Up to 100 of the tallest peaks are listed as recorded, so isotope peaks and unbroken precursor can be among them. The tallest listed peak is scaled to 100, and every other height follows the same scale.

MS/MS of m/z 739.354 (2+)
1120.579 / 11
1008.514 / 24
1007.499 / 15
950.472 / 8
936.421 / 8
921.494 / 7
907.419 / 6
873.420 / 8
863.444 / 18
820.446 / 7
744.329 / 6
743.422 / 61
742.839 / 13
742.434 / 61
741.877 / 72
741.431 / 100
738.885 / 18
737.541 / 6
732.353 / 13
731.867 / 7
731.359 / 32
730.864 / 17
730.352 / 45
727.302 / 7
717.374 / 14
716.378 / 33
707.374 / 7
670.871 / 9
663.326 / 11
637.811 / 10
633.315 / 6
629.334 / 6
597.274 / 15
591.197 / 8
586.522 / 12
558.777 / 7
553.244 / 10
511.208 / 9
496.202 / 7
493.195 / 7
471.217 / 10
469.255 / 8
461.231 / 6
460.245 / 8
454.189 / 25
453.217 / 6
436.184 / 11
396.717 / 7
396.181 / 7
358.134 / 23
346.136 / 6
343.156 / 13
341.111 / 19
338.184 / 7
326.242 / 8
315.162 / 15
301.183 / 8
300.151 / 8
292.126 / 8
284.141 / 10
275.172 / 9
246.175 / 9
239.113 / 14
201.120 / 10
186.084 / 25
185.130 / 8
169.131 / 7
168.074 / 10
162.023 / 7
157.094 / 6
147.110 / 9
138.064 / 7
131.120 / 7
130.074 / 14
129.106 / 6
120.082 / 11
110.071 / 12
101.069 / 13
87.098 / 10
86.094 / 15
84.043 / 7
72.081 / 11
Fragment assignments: y1 at 147.110 | y7 at 716.378 | y8 at 863.444 | y9 at 950.472 | y10 at 1007.499 | y11 at 1120.579 | b2 at 186.084 | b4 at 358.134 | b5 at 471.217 | y13-H2O^2 at 637.811 | b2-H2O at 168.074 | b4-NH3 at 341.111 | b5-H2O at 453.217 | b5-NH3 at 454.189 | b6-NH3 at 511.208 | b7-H2O at 597.274 | b8-H2O at 744.329 | a1 at 101.069 | precursor-H2O^2 at 730.352 | int(GSF) at 292.126 | Imm-V at 72.081 | Imm-Q-NH3 at 84.043 | Imm-L/I at 86.094 | Imm-F at 120.082
Possible identities:
1) QGGDLGSFGPGQMVK, probability 99%
Elemental formula: C63H100N18O21S | Theoretical neutral mass: 1476.7031 Da | Share of listed intensity explained: 31% | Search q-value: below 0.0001 | Source protein: Peptidyl-prolyl cis-trans isomerase C (Rotamase C) (ppiC-II, Q88IC0) | Residues: 45-59 | Protein's organism: Pseudomonas putida | Precursor neutral mass: 1476.693 Da | Residues whose order the peaks leave open: Q1-G2, G3-D4, G9-V14

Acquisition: Sample organism: Pseudomonas putida KT2440. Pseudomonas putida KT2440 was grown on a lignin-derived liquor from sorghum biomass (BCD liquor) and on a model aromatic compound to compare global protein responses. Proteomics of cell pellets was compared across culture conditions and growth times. The enzyme used for digestion was trypsin. For these measurements the instrument was 6550 iFunnel Q-TOF LC/MS.